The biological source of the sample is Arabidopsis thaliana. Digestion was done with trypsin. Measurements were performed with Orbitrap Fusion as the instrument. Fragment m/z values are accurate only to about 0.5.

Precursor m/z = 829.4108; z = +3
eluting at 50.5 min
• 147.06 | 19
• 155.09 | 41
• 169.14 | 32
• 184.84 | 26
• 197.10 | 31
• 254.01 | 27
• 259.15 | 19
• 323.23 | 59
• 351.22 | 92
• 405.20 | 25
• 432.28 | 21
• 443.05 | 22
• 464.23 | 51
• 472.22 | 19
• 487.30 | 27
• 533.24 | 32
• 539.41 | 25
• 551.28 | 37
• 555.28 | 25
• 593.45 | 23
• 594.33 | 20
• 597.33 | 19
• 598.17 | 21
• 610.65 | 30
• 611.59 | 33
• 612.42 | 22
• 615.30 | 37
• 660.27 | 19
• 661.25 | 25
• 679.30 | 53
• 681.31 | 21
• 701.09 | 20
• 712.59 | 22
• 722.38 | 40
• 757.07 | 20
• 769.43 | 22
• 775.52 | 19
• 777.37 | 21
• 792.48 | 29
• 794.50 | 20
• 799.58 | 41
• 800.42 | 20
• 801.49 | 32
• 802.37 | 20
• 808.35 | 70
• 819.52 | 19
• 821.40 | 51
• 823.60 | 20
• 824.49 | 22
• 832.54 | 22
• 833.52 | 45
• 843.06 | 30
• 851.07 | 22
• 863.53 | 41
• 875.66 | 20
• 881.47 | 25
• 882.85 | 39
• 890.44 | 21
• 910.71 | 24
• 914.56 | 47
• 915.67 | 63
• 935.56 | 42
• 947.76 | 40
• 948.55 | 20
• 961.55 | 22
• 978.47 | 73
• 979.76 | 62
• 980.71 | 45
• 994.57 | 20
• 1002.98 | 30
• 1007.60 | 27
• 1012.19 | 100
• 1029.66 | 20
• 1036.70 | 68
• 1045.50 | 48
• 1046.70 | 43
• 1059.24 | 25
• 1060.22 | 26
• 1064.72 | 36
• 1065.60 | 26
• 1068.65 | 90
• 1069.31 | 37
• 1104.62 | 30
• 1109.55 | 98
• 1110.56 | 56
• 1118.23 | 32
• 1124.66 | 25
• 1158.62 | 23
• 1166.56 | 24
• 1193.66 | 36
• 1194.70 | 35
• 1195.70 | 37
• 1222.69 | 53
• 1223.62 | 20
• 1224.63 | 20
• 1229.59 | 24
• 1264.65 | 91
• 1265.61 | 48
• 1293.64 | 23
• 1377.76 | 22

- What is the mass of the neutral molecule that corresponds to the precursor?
  The expression (m/z − 1.00728) × 3 evaluates to 2485.211 Da.

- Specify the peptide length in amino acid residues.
  Number of residues: 22.

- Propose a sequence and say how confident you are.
  PGPVIEEVNEEALMDAIKEQM[+15.9949]K (very strong)

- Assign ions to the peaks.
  [(147.06, "y1"), (155.09, "b2"), (351.22, "b4"), (405.20, "y3-NH3"), (432.28, "y7 2+ or y11 3+"), (464.23, "b5"), (551.28, "y4"), (555.28, "y9 2+"), (593.45, "b6"), (597.33, "b11 2+"), (679.30, "y5"), (722.38, "b7"), (775.52, "y6-NH3"), (792.48, "y6"), (821.40, "b8"), (823.60, "parent-H2O 3+"), (833.52, "y14 2+"), (863.53, "y7"), (882.85, "y15 2+"), (935.56, "b9"), (947.76, "y16 2+"), (961.55, "y8-NH3"), (978.47, "y8"), (1012.19, "y17 2+"), (1064.72, "b10"), (1065.60, "b10 isotope"), (1068.65, "y18 2+"), (1109.55, "y9"), (1110.56, "y9 isotope"), (1118.23, "y19 2+"), (1166.56, "y20 2+"), (1193.66, "b11"), (1222.69, "y10"), (1223.62, "y10 isotope"), (1264.65, "b12"), (1265.61, "b12 isotope"), (1293.64, "y11"), (1377.76, "b13")]

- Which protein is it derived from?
  Nascent polypeptide-associated complex subunit alpha-like protein 4 (At4g10480, Q9SZY1), residues 2 to 23.

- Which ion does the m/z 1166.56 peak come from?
  Ion: y20 2+. m/z: 1166.56. Corresponds to the last 20 residues (PVIEEVNEEALMDAIKEQMK), charge 2+.

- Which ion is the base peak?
  m/z 1012.19 is assigned as y17 2+, that is, the last 17 residues (EEVNEEALMDAIKEQMK), charge 2+.